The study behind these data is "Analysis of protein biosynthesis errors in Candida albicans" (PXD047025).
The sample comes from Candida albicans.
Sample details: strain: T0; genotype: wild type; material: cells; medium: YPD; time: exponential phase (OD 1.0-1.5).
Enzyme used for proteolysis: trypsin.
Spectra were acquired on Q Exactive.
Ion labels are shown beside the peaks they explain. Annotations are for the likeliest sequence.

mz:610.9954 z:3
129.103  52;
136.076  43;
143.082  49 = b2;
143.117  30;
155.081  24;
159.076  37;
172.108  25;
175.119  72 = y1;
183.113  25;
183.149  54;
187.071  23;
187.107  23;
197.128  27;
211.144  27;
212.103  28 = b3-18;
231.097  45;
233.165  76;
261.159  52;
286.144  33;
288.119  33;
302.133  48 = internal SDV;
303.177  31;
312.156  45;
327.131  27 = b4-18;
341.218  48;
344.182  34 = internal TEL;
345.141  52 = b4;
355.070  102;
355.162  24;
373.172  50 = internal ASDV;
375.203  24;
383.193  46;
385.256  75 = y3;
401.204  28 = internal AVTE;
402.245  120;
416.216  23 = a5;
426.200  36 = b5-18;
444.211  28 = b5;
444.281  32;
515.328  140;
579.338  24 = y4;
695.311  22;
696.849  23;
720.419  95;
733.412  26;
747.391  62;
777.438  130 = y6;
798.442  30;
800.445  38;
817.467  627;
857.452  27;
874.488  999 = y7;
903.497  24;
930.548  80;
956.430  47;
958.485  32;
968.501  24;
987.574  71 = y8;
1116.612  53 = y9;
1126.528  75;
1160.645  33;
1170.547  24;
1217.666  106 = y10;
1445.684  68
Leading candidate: AASDVAVTELPPTH(+57.02)PIR - 90%
Molecular formula: C80H131N23O26
Mass error: +0.4 ppm
Bonds covered: 11 of 16
Source protein: 14-3-3 protein homolog (BMH1, O42766)
Position in protein: 155-171
Species: Candida albicans
Precursor neutral mass: 1829.964 Da